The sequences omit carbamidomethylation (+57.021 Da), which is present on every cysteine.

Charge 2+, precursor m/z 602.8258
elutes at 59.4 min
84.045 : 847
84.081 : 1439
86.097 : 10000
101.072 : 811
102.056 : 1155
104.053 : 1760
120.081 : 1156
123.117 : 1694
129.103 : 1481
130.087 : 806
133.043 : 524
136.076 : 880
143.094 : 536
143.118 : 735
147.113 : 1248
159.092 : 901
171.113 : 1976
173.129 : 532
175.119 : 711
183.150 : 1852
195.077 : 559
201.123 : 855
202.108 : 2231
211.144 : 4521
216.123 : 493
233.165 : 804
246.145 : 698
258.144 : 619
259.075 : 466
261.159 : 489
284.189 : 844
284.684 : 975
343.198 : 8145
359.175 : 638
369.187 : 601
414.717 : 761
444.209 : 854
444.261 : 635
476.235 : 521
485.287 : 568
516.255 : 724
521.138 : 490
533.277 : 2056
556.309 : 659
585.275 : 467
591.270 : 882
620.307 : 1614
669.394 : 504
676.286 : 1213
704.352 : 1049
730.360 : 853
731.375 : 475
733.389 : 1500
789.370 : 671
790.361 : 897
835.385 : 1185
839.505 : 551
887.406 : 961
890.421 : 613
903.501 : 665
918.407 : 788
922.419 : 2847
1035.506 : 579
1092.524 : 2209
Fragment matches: 84.081 [immonium K-NH3], 86.097 [immonium L/I], 104.053 [immonium M], 129.103 [y1-H2O+], 130.087 [y1-NH3+], 143.118 [a2+], 147.113 [y1+], 171.113 [b2+], 201.123 [y2-NH3+], 359.175 [b4+], 533.277 [y5+], 556.309 [y6-CH4SO+], 620.307 [y6+], 669.394 [y7-CH4SO+], 733.389 [y7+], 903.501 [y9+]
Candidate peptides: {"LGMGLLSPAM[Oxidation]AK": "99%"}
Mods: oxidation on M10 | Elemental formula: C52H93N13O15S2 | Mass error: +1.2 ppm | Matched intensity: 34% | Taxon: Ectocarpus siliculosus | Neutral mass: 1203.637 Da
Probable second peptide in the scan: IGLSMIDEAEK [z=2] - 476.235 [y4+], 835.385 [y7+], 922.419 [y8+], 1035.506 [y9+], 1092.524 [y10+]

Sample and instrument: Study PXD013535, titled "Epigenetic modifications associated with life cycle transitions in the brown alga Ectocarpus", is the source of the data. The sample was sourced from Ectocarpus siliculosus. Proteins were cut into peptides with trypsin. Peptides were fragmented with HCD and the spectra were recorded on Q Exactive HF-X.